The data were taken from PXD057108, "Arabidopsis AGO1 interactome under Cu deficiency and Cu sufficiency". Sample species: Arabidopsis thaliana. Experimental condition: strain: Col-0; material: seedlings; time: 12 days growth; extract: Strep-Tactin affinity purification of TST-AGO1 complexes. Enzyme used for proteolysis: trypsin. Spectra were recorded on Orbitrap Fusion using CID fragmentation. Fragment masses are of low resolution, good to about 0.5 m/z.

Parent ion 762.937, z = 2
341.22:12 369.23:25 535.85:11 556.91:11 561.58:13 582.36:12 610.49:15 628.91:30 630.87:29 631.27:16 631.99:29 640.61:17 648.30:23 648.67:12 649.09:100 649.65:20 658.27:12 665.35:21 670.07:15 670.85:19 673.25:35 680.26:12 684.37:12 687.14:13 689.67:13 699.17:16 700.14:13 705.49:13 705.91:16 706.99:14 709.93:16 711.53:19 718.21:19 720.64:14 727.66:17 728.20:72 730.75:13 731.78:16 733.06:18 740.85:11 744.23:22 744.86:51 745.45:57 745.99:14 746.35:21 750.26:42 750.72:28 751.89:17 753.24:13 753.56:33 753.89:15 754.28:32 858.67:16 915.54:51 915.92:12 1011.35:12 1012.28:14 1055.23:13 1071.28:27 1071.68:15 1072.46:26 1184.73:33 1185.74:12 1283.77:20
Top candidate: IKVIGVGGGGNNAVNR (0.99)
Modifications: none
Theoretical neutral mass: 1523.8532 Da
From protein: Cell division protein FtsZ homolog 1, chloroplastic (FTSZ1, Q42545)
Residues: 76-91
Taxon: Arabidopsis thaliana
Order taken from the database: I1-K2, G5-V6, G8-R16
Peak identities:
341.22 12 b3
369.23 25 none
535.85 11 none
556.91 11 none
561.58 13 none
582.36 12 none
610.49 15 b6
628.91 30 none
630.87 29 none
631.27 16 none
631.99 29 none
640.61 17 none
648.30 23 none
648.67 12 none
649.09 100 none
649.65 20 b7-H2O
658.27 12 none
665.35 21 none
670.07 15 none
670.85 19 none
673.25 35 none
680.26 12 none
684.37 12 none
687.14 13 none
689.67 13 none
699.17 16 none
700.14 13 none
705.49 13 none
705.91 16 none
706.99 14 none
709.93 16 none
711.53 19 none
718.21 19 none
720.64 14 none
727.66 17 none
728.20 72 none
730.75 13 none
731.78 16 none
733.06 18 none
740.85 11 none
744.23 22 none
744.86 51 none
745.45 57 none
745.99 14 none
746.35 21 none
750.26 42 none
750.72 28 none
751.89 17 none
753.24 13 none
753.56 33 none
753.89 15 none
754.28 32 parent-H2O^2
858.67 16 y9
915.54 51 y10
915.92 12 none
1011.35 12 none
1012.28 14 none
1055.23 13 none
1071.28 27 none
1071.68 15 y12
1072.46 26 none
1184.73 33 y13
1185.74 12 y13+i
1283.77 20 y14